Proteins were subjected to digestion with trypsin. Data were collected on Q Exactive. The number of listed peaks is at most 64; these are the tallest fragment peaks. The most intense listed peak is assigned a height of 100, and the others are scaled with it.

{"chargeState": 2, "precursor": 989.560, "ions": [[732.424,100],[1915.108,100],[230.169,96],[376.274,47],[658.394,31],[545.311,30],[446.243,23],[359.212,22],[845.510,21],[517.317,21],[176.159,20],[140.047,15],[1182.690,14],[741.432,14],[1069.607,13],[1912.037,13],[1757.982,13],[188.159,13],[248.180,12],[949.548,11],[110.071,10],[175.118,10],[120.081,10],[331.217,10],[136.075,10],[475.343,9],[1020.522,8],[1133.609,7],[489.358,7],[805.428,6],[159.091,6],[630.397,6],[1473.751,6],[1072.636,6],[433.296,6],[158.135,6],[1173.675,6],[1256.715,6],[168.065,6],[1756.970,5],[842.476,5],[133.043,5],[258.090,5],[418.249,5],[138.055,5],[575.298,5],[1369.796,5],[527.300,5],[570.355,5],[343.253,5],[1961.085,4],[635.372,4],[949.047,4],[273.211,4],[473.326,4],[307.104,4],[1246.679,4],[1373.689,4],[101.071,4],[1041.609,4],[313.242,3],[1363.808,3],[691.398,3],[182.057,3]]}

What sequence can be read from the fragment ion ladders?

The precursor, m/z 989.560 with charge state 2+, has neutral mass 1977.105 Da.

y series (read from the C-terminus; start 19.018, water plus a proton):
y1 376.274: +357.256 = K(+229.16)
y2 475.343: +99.069 = V
y3 635.372: +160.029 = C(+57.02)
y4 732.424: +97.052 = P
y5 845.510: +113.086 = L/I
y7 1072.636: +227.126 = perhaps A + R, or L/I + N, or Q + V (order unknown)
y8 1173.675: +101.039 = T
How far from the last y ion to MH+? 804.44 = residues not identified by this step

b-ion series, N-terminus onward, starting at 1.007 (a proton):
b1 359.212: +358.205 = E with the terminal +229.16
b2 446.243: +87.031 = S
b3 545.311: +99.068 = V
b4 658.394: +113.083 = L/I
b5 805.428: +147.034 = M(+15.99)
b7 1020.522: +215.094 = perhaps N + T, or Q + S (order unknown)
b8 1133.609: +113.087 = L/I
b9 1246.679: +113.070 = L/I

Across the two ladders, b 1020.522 to the complement of y 1072.636: 114.04 = N

Peptide matched to the spectrum: (tmt)-ESVLM(ox)TNILPC(cam)VK(tmt), computed mass 1977.104 Da. The steps do not tell L from I, so the letters chosen there are not shown by the ladders.

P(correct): 99%
Identified fragments:
133.043	imm(C(cam))
230.169	cleaved tag
258.090	internal PC(cam)
331.217	a(1)
359.212	b(1)
376.274	y(1)
418.249	a(2)
446.243	b(2)
475.343	y(2)
517.317	a(3)
527.300	b(3)-H2O
545.311	b(3)
630.397	a(4)
635.372	y(3)
658.394	b(4)
732.424	y(4)
741.432	b(5)-CH4SO
805.428	b(5)
842.476	b(6)-CH4SO
845.510	y(5)
1020.522	b(7)
1069.607	b(8)-CH4SO
1072.636	y(7)
1133.609	b(8)
1173.675	y(8)
1182.690	b(9)-CH4SO
1246.679	b(9)
1256.715	y(9)-CH4SO
1369.796	y(10)-CH4SO